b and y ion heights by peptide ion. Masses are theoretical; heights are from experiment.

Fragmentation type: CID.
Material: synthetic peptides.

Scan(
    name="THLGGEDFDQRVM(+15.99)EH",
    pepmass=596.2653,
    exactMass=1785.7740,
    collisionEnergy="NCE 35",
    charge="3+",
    mass_to_charge=[774.841,718.299,408.195,539.243,239.114,816.360,352.198,710.310,972.406,689.788,815.383,432.155,486.707,751.838,409.219,466.241,531.223,550.736,661.278,678.321,687.324,285.119,628.786,930.410],
    i=[100.0,49.0,20.0,18.0,16.0,13.0,12.0,9.0,9.0,6.0,5.0,3.0,3.0,3.0,2.0,2.0,2.0,2.0,2.0,2.0,2.0,1.0,1.0,1.0],
    ann=["y13++","y12++","y6++","y8++","b2","b14++","b3","b7","b9","y11++","y6","y3","b9++","b13++","b4","b5","y4","b10++","y10++","b12++","y5","y2","b11++","y7"]
)

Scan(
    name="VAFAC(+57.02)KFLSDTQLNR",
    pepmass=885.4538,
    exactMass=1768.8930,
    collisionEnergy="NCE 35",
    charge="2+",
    mass_to_charge=[1093.564,833.411,631.352,946.495,800.401,1139.555,824.412,1221.659,937.496,746.379,726.867,1381.689,691.348,835.920,677.344,549.249,1024.528,289.162,402.246,530.305,318.181,1452.726,389.218,611.333,1368.662,1595.789,620.805,1481.746,512.768,1240.603],
    i=[100.0,69.0,68.0,65.0,47.0,34.0,31.0,29.0,28.0,23.0,19.0,16.0,15.0,13.0,11.0,10.0,9.0,7.0,7.0,7.0,5.0,5.0,4.0,4.0,4.0,4.0,3.0,3.0,2.0,2.0],
    ann=["y9","y7","y5","y8","y13++","b10","b7","y10","b8","y6","y12++","y11","y11++","y14++","b6","b5","b9","y2","y3","y4","b3","y12","b4","y10++","b12","b14","b11++","b13","b9++","b11"]
)

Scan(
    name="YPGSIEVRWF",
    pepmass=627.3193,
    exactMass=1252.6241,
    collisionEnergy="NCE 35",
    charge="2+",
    mass_to_charge=[545.788,736.378,993.515,607.335,508.267,849.462,518.261,746.372,936.494,405.177,261.123,468.751,1090.568,318.145,647.304,497.261,544.780,352.166,368.692,425.235],
    i=[100.0,28.0,27.0,19.0,16.0,13.0,10.0,9.0,9.0,6.0,5.0,5.0,5.0,4.0,4.0,3.0,3.0,2.0,2.0,2.0],
    ann=["y9++","y5","y8","y4","y3","y6","b5","b7","y7","b4","b2","y7++","y9","b3","b6","y8++","b9++","y2","y5++","y6++"]
)

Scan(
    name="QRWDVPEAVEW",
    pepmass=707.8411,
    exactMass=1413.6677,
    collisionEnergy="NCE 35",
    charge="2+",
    mass_to_charge=[685.342,730.341,605.796,1081.542,541.275,491.741,1210.585,982.474,334.140,911.437,586.273,829.409,433.208,504.245,205.097,285.167,471.246,633.288,782.394,1130.515],
    i=[100.0,72.0,55.0,52.0,27.0,17.0,17.0,14.0,12.0,8.0,7.0,5.0,4.0,4.0,3.0,2.0,2.0,2.0,1.0,1.0],
    ann=["b5","y6","b10++","b9","b9++","b8++","b10","b8","y2","b7","b4","y7","y3","y4","y1","b2","b3","y5","b6","y9"]
)

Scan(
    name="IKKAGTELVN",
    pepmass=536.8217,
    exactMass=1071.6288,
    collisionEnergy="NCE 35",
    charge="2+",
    mass_to_charge=[470.795,831.457,940.583,841.514,480.280,728.430,242.186,498.340,421.261,474.256,703.362,441.318,599.388,632.325,232.129,370.281,345.213,575.304],
    i=[100.0,39.3,36.0,21.4,19.1,18.0,13.5,13.5,11.2,10.1,10.1,9.0,9.0,7.9,5.6,4.5,2.2,2.2],
    ann=["b9++","y8","b9","b8","y9++","b7","b2","b5","b8++","y4","y7","b4","b6","y6","y2","b3","y3","y5"]
)

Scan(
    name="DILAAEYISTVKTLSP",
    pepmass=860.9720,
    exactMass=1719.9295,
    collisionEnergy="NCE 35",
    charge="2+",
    mass_to_charge=[803.459,1518.841,545.329,759.924,1605.873,1176.615,746.917,889.467,832.477,652.858,703.382,745.445,1405.757,776.383,976.499,613.319,644.398,1304.710,417.234,484.277,690.374,945.562],
    i=[100.0,23.0,10.0,10.0,10.0,8.0,7.0,6.0,5.0,4.0,4.0,4.0,4.0,3.0,3.0,2.0,2.0,2.0,1.0,1.0,1.0,1.0],
    ann=["y15++","b14","y5","b14++","b15","b11","y14++","b8","y8","b12++","b13++","y7","b13","b7","b9","b6","y6","b12","y4","b5","y13++","y9"]
)

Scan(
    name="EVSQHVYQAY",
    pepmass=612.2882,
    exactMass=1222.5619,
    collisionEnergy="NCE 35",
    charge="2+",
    mass_to_charge=[521.751,971.458,253.118,1042.495,843.400,486.233,381.177,182.081,680.336,995.458,544.240,498.233,581.268,422.203],
    i=[100.0,29.0,19.0,17.0,14.0,12.0,9.0,8.0,7.0,7.0,6.0,4.0,3.0,2.0],
    ann=["b9++","b8","y2","b9","b7","b8++","y3","y1","b6","y8","y4","y8++","b5","b7++"]
)

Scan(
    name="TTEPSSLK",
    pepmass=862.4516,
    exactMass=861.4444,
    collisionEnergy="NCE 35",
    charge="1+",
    mass_to_charge=[531.314,660.356,716.346,347.229,603.262,332.145,434.261,761.404],
    i=[100.0,8.0,8.0,7.0,3.0,2.0,2.0,2.0],
    ann=["y5","y6","b7","y3","b6","b3","y4","y7"]
)

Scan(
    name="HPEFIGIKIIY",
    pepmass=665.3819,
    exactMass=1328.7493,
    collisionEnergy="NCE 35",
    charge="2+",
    mass_to_charge=[574.845,518.303,794.420,596.852,235.119,1095.645,624.314,922.515,536.344,295.165,1035.599,1148.683,706.450,1192.698,353.729,511.230,966.602,461.761,649.428,819.534,483.805,681.336,548.326,397.713,408.249,364.162,312.661],
    i=[100.0,82.0,61.0,53.0,27.0,23.0,20.0,20.0,19.0,18.0,18.0,12.0,10.0,10.0,8.0,8.0,8.0,7.0,7.0,7.0,5.0,5.0,4.0,3.0,3.0,2.0,1.0],
    ann=["b10++","b9++","b7","y10++","b2","y9","b5","b8","y4","y2","b9","b10","y6","y10","y6++","b4","y8","b8++","y5","y7","y8++","b6","y9++","b7++","y3","b3","b5++"]
)

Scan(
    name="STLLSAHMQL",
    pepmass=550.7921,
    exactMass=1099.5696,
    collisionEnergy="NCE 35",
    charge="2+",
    mass_to_charge=[485.245,686.329,528.260,456.752,799.413,969.482,415.255,912.497,599.297,302.171,502.287,841.424,391.201,189.087,260.160,421.215,507.276,710.383,573.324,300.152,355.695,400.210],
    i=[100.0,54.8,39.3,33.3,28.6,28.6,25.0,20.2,17.9,14.3,11.9,11.9,9.5,7.1,7.1,7.1,7.1,7.1,3.6,2.4,2.4,2.4],
    ann=["b9++","y6","y4","y8++","y7","b9","b4","y8","y5","b3","b5","b8","y3","b2","y2","b8++","y9++","b7","b6","y5++","b7++","y7++"]
)

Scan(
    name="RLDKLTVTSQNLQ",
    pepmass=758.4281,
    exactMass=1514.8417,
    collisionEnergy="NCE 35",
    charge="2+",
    mass_to_charge=[685.394,826.515,626.398,690.342,385.219,727.446,1142.653,628.852,927.562,1131.637,513.314,1256.696,589.294,890.458,789.410,1369.780,1014.594,502.262,571.830,374.203,1003.542,260.160,270.192,413.761,623.836,1246.664],
    i=[100.0,66.0,43.0,28.0,26.0,26.0,25.0,24.0,24.0,19.0,15.0,12.0,10.0,10.0,9.0,9.0,7.0,6.0,6.0,5.0,5.0,4.0,3.0,2.0,2.0,2.0],
    ann=["b12++","b7","b5","y6","b3","b6","b10","b11++","b8","y10","b4","b11","y5","y8","y7","b12","b9","y4","b10++","y3","y9","y2","b2","b7++","y11++","y11"]
)